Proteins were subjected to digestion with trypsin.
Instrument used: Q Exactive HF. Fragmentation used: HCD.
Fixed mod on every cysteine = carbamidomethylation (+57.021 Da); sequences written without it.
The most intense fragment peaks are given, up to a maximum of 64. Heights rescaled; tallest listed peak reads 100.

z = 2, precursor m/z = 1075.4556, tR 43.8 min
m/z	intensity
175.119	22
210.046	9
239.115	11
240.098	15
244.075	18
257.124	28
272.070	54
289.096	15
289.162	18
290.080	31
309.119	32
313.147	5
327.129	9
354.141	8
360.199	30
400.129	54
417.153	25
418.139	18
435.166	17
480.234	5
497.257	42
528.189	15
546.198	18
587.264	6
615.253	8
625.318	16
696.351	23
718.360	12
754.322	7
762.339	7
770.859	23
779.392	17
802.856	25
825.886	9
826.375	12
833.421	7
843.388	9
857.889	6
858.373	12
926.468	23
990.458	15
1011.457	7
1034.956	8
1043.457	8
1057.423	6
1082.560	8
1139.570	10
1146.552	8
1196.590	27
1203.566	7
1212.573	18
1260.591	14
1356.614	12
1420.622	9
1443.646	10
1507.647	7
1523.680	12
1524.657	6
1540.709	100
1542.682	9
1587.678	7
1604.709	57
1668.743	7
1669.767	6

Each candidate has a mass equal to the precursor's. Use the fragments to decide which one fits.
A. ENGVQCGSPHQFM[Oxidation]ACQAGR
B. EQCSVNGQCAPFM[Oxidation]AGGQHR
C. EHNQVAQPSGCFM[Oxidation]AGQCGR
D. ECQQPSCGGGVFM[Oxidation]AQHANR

Answer D: ECQQPSCGGGVFM[Oxidation]AQHANR.

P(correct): 0.99
What each peak is:
175.119  y1+
257.124  internal QQ
272.070  b2-H2O+
289.096  internal CQ
289.162  y2+
290.080  b2+
360.199  y3+
400.129  b3-H2O+
417.153  internal CQQ
418.139  b3+
480.234  y4-NH3+
497.257  y4+
528.189  b4-H2O+
546.198  b4+
625.318  y5+
696.351  y6+
770.859  y15-CH4SO++
779.392  y7-CH4SO+
802.856  y15++
843.388  y7+
857.889  y16-H2O++
858.373  y16-NH3++
990.458  y8+
1043.457  parent-CH4SO++
1139.570  y11-CH4SO+
1146.552  y10+
1196.590  y12-CH4SO+
1203.566  y11+
1260.591  y12+
1420.622  y13+
1443.646  y14-CH4SO+
1507.647  y14+
1540.709  y15-CH4SO+
1587.678  y15-NH3+
1604.709  y15+